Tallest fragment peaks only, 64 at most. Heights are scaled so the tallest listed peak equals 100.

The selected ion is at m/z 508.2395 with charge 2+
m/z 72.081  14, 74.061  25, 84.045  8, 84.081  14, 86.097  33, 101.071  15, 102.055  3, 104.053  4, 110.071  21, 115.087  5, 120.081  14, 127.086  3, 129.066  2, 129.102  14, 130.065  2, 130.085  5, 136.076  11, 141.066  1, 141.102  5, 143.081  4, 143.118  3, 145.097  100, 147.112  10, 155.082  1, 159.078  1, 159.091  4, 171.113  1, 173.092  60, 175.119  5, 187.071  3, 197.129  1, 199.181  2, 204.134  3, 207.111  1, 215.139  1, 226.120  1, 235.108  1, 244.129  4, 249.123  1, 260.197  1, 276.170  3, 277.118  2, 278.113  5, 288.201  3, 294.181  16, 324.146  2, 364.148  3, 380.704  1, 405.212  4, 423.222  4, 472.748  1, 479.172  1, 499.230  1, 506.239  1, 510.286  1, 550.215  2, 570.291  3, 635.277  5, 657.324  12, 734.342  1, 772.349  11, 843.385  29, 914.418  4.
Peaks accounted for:
mz,ion
147.112,y1 +K
294.181,y2 +F
423.222,y3 +E
570.291,y4 +F
657.324,y5 +S
772.349,y6 +D
843.385,y7 +A
914.418,y8 +A
173.092,b2 +TA
244.129,b3 +A
129.102,y1-H2O
130.085,y1-NH3
276.170,y2-H2O
405.212,y3-H2O
155.082,b2-H2O
226.120,b3-H2O
74.061,a1
145.097,a2
499.230,prec-H2O++
115.087,internal-AA-CO
143.081,internal-AA
187.071,internal-AD
207.111,internal-SF-CO
235.108,internal-SF
249.123,internal-FE-CO
277.118,internal-FE
364.148,internal-SFE
479.172,internal-DSFE
84.045,Imm-E-H2O
84.081,Imm-K-NH3
102.055,Imm-E
120.081,Imm-F
Rank 1: TAADSFEFK
Confidence: 0.99
Not ruled out: none
Modified residues: none; Chemical formula: C46H66N10O16; Monoisotopic mass: 1014.4658 Da; Mass error: -1.4 ppm; Intensity explained: 70%; Protein match: Structural maintenance of chromosomes flexible hinge domain-containing protein 1 (SMCHD1, A6NHR9); Location: 406-414; Taxon: Homo sapiens; Neutral mass: 1014.464 Da

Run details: The sample was prepared from Homo sapiens. Recorded for this sample: strain: K562; treatment: none (nuclear proteome); extract: nuclear extract, FASP digest; method: label-free, SAX fractionation; fraction: SAX pH 6. Fragment ions were generated by HCD.